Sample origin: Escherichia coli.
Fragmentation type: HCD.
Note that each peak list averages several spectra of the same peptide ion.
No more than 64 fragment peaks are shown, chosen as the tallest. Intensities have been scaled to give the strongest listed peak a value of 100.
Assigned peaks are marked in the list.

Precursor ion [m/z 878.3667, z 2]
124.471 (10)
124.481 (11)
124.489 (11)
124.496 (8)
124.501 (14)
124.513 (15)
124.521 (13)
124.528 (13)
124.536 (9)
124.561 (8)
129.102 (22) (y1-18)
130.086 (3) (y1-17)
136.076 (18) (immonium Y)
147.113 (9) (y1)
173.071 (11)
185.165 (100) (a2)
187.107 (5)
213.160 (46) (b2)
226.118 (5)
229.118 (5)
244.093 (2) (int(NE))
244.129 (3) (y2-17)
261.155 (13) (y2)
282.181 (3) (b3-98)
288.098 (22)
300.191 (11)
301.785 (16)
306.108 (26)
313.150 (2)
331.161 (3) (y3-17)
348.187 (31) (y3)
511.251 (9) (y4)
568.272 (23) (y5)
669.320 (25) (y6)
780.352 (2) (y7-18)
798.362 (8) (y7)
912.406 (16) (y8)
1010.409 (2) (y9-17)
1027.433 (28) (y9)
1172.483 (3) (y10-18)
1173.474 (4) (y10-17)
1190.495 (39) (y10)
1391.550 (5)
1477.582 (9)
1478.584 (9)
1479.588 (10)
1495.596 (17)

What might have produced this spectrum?
LVS[Phospho]WYDNETGYSNK (prob. 98%)

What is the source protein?
Glyceraldehyde-3-phosphate dehydrogenase A (gapA, P0A9B2), residues 308 to 321.